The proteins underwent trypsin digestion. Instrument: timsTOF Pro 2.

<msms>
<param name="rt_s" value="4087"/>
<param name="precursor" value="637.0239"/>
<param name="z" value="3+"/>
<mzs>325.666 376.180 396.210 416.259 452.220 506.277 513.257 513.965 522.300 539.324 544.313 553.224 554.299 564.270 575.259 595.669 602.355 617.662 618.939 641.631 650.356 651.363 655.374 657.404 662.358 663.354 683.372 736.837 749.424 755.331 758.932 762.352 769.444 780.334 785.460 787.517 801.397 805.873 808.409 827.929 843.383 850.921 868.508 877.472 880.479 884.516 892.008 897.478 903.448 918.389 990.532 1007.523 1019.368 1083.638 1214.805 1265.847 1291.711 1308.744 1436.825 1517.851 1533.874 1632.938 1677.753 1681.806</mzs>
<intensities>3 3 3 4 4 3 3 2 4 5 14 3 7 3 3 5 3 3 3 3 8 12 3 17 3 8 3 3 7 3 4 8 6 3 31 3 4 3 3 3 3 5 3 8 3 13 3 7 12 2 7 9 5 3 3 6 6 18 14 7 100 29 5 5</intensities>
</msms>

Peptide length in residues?
16 residues.

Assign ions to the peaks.
416.26 is y3, 544.31 is y4, 657.40 is y5, 785.46 is y6, 884.52 is y7, 1083.64 is y9, 1308.74 is y11, 1436.83 is y12, 1533.87 is y13, 1632.94 is y14, 376.18 is b3, 897.48 is b8, 683.37 is b12 2+, 1291.71 is y11-NH3, 758.93 is y13-NH3 2+, 1007.52 is b9-H2O, 554.30 is b10-NH3 2+, 522.30 is int PKPQA, 650.36 is int PKPQAQ

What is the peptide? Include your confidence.
EFVPKPQAQVQLQQLR
Confidence: high, 99%